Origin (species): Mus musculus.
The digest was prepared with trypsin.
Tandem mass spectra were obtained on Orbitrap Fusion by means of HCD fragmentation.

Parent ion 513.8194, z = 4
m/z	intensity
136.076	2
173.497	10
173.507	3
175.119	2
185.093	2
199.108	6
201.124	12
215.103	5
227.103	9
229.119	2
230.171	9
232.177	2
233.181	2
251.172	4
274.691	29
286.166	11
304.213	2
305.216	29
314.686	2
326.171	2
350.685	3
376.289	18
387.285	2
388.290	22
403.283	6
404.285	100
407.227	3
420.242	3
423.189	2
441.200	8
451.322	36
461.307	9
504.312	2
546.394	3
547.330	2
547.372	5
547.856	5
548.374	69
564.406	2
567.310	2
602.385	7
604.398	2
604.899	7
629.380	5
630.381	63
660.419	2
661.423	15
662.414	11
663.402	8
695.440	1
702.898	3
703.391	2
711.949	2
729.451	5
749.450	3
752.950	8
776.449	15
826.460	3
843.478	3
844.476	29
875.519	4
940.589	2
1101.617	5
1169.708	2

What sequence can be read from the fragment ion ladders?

Precursor m/z 513.8194, charge 4+, neutral mass 2051.248 Da.

From a start of water plus a proton (19.018), the y ions read from the C-terminal end:
y1 451.322: +432.304 = K(+304.21)
y2 548.374: +97.052 = P
y3 663.402: +115.028 = D
From the last y ion to the intact peptide (MH+): 1388.85 = a gap of unknown composition

Start at 1.007 (a proton) and follow the b series from the N-terminus:
b1 404.285: +403.278 = V with the terminal +304.21
b3 630.381: +226.096 = a gap consistent with E + P
b4 729.451: +99.070 = V
b5 844.476: +115.025 = D

Across the two ladders, b 844.476 to the complement of y 663.402: 545.39 = a gap consistent with K(+304.21) + L/I

Sequence with mass gaps: (tmtpro)-V[226.096 Da]VD[545.39 Da]DPK(tmtpro).

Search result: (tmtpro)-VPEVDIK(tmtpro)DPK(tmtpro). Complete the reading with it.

Gap 226.096 -> PE (226.095)
Gap 545.39 -> IK(tmtpro) (545.386)
The whole peptide comes to 2051.245 Da, against 2051.248 measured.

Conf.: very strong
Annotation:
m/z 451.322: y1
m/z 548.374: y2
m/z 274.691: y2++
m/z 663.402: y3
m/z 604.899: y5++
m/z 662.414: y6++
m/z 711.949: y7++
m/z 404.285: b1
m/z 630.381: b3
m/z 729.451: b4
m/z 844.476: b5
m/z 695.440: b7++
m/z 752.950: b8++
m/z 826.460: b5-H2O
m/z 376.289: a1
m/z 602.385: a3
m/z 199.108: internal PE-CO
m/z 201.124: internal EV-CO
m/z 215.103: internal VD
m/z 227.103: internal PE
m/z 229.119: internal EV
m/z 326.171: internal PEV
m/z 441.200: internal PEVD
m/z 546.394: internal IK(tmtpro)
m/z 661.423: internal DIK(tmtpro)
m/z 776.449: internal DIK(tmtpro)D
m/z 305.216: intact tag